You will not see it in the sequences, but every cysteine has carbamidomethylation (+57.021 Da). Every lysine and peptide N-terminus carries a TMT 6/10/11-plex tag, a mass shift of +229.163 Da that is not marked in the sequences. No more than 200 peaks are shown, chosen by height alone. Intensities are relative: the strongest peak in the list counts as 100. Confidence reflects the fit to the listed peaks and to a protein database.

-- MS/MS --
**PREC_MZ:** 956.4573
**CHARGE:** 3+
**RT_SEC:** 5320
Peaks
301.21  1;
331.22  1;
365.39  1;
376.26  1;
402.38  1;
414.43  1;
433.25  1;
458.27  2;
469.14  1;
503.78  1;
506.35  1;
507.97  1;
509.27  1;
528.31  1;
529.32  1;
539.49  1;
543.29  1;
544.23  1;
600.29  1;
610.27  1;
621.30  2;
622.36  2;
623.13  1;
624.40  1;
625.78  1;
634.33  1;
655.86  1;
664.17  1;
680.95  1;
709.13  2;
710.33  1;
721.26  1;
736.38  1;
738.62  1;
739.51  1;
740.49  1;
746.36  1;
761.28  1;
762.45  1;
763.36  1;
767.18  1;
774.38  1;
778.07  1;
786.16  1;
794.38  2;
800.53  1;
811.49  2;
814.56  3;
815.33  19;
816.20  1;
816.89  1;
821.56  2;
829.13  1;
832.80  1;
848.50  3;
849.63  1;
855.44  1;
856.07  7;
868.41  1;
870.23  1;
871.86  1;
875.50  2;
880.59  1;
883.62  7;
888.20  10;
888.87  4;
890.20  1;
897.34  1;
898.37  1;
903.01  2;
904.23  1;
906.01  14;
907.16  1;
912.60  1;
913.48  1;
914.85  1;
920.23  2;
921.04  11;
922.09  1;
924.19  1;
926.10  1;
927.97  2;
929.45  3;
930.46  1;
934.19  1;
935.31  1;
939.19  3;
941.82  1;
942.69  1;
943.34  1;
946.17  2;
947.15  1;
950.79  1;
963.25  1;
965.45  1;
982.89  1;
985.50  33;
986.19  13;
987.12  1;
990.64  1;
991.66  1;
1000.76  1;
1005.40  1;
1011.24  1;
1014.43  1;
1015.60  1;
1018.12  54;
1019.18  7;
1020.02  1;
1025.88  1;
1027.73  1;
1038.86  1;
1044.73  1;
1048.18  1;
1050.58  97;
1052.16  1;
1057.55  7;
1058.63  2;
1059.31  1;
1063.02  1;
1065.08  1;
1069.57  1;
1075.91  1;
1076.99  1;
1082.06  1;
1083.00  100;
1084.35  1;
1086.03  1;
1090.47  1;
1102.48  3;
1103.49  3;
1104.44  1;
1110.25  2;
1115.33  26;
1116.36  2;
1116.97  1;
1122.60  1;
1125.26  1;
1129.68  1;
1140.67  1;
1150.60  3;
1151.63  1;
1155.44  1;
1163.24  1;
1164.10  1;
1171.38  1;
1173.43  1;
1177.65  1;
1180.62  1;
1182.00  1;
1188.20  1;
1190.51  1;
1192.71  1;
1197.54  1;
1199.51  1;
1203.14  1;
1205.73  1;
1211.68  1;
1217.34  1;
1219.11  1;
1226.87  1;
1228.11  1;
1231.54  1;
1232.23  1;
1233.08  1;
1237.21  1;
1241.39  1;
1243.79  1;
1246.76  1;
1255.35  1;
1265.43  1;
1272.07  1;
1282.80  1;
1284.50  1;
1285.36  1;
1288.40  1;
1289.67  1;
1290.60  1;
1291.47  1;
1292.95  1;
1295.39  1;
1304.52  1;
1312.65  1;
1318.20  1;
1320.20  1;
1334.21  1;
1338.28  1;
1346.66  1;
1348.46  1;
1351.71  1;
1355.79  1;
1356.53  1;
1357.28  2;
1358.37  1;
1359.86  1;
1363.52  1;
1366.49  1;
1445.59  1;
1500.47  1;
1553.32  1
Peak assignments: y7 1102.48, y12++ 906.01, b9 1057.55, b14++ 883.62, b9 isotope 1058.63, y7 isotope 1103.49
Proposed sequence: AIEGSSPADNRYCDYAEEFSK (0.90)
Modified residues: only the fixed ones | Molecular formula: C118[13C]8H189N29[15N]2O43S | Theoretical neutral mass: 2866.3485 Da | Error: +0.5 ppm | Explained intensity: 6% | Bond coverage: 2 of 20 | Protein match: Phosphatidylinositol-3,5-bisphosphate 3-phosphatase MTMR6 (Mtmr6, Q8VE11) | Order taken from the database: A1-D9, N10-D14, Y15-K21

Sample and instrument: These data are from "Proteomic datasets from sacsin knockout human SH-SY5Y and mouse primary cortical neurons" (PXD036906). Organism(s): Mus musculus. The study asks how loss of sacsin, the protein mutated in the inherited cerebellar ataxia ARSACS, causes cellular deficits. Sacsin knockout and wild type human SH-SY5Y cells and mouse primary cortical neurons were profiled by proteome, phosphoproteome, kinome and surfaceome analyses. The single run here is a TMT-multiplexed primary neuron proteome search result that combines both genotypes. Peptides were produced with trypsin as the protease. Fragmentation used: CID. Fragment masses are of low resolution, good to about 0.5 m/z.